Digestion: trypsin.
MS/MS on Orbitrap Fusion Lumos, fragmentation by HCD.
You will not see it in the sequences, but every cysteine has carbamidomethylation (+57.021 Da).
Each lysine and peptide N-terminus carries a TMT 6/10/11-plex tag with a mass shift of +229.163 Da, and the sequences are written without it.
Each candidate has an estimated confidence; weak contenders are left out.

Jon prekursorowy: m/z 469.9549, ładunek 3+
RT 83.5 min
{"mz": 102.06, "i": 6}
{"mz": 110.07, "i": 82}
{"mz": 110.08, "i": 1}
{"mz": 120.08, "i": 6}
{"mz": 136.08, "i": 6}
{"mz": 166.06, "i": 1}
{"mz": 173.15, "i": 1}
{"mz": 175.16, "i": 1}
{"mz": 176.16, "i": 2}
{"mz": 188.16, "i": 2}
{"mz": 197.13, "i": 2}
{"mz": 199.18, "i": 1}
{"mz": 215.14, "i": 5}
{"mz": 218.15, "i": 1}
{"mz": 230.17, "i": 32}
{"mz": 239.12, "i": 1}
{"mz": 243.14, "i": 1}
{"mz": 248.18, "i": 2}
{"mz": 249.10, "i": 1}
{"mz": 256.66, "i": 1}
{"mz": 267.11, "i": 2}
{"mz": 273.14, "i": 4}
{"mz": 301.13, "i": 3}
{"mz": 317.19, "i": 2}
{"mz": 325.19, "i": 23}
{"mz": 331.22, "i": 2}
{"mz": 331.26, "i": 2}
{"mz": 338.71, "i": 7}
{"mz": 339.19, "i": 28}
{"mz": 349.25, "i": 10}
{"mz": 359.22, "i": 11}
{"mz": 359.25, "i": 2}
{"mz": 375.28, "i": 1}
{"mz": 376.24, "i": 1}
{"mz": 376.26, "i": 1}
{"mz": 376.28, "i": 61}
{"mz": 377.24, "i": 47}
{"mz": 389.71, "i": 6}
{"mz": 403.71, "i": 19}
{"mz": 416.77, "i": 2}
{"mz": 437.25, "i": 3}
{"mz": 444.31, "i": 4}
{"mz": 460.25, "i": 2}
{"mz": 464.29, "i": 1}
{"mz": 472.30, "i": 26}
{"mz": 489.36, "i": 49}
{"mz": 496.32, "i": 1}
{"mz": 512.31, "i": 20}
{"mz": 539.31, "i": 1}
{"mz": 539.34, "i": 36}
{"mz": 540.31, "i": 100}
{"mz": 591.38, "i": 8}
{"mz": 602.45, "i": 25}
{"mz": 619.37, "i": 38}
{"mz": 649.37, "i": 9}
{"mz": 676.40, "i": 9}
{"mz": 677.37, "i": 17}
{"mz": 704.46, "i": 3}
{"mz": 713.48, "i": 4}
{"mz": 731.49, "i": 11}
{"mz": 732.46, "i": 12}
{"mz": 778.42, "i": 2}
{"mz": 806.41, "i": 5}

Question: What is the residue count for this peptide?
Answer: The peptide has 7 residues.

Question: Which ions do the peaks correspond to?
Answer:
y1: 376.28
y2: 489.36
y3: 602.45
y4: 731.49
b1: 377.24
b2: 540.31
b3: 677.37
b3++: 339.19
b4: 806.41
b4++: 403.71
b5++: 460.25
y1-NH3: 359.25
y4-H2O: 713.48
a1: 349.25
a2: 512.31
a3: 649.37
a4: 778.42
int. EL-CO: 215.14
int. HE-CO: 239.12
int. EL: 243.14
int. HE-H2O: 249.10
int. HE: 267.11
int. YH-CO: 273.14
int. YH: 301.13
immonium E: 102.06
immonium H: 110.07
immonium F: 120.08
immonium Y: 136.08
intact tag: 230.17

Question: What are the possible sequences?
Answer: FYHELLK, 0.99